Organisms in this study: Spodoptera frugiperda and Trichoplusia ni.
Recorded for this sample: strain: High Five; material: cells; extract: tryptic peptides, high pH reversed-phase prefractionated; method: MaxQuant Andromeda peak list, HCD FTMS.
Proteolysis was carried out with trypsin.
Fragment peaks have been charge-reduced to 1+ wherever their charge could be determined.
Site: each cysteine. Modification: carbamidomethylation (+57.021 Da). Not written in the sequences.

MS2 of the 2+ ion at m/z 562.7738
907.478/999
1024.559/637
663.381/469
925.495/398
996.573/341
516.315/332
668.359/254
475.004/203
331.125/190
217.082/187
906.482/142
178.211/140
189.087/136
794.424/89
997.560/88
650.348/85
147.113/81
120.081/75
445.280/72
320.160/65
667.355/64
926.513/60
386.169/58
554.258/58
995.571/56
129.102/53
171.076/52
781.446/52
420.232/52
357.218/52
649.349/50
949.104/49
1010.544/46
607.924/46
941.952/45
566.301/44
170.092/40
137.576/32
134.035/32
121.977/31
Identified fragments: 147.113 = y1, 445.280 = y4, 516.315 = y5, 663.381 = y6, 794.424 = y7, 217.082 = b2, 331.125 = b3, 129.102 = y1-18, 189.087 = a2, 554.258 = p-17^2, 120.081 = imm. F
Possible identities:
1. TDNMFAAQVK | almost certain, 99%
Modifications: none | Monoisotopic mass: 1123.5332 Da | Precursor error: -0.1 ppm | Species: Trichoplusia ni | Measured neutral mass: 1123.533 Da | Order taken from the database: T1-D2, A7-V9